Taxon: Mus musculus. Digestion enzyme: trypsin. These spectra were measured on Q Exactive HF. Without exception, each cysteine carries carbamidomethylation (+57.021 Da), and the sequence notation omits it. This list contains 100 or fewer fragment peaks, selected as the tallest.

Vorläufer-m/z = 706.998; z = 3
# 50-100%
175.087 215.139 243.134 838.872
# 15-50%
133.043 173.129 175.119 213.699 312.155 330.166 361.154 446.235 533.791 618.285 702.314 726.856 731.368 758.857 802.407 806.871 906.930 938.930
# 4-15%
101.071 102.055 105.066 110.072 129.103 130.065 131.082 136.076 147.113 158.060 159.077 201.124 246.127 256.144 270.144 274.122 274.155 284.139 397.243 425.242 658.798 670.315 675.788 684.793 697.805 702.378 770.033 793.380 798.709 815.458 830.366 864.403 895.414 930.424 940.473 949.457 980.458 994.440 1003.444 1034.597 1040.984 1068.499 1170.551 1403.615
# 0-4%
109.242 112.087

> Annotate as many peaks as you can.
y1 (175.119), y4 (446.235), y6 (618.285), y7 (731.368), y8 (802.407), y10 (1068.499), y12^2+ (658.798), y13 (1403.615), y13^2+ (702.314), y14^2+ (758.857), y15^2+ (838.872), y16^2+ (895.414), y17^2+ (938.930), y18^2+ (1003.444), b2 (243.134), b3 (330.166), y13-CH4SO^2+ (670.315), y14-CH4SO^2+ (726.856), y15-CH4SO^2+ (806.871), y15-NH3^2+ (830.366), y17-CH4SO^2+ (906.930), y17-NH3^2+ (930.424), y18-H2O^2+ (994.440), b3-H2O (312.155), b4-H2O (425.242), a2 (215.139), int. SL-CO (173.129), int. SL (201.124), int. LC-CO (246.127), int. LC (274.122), int. SLC (361.154), imm(E) (102.055), imm(H) (110.072), imm(R-NH3) (112.087), imm(C(cam)) (133.043)

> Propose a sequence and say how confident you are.
LESLCLSM[Oxidation]TEHALGDGVDR
Estimated confidence: firm
Competing matches: none close

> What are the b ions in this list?
b2 and b3.

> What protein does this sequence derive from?
Protein Smaug homolog 1 (Samd4a, Q8CBY1), residues 689 to 707 (not unique: other genes encoding it, 1).

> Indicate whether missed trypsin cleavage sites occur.
No missed sites.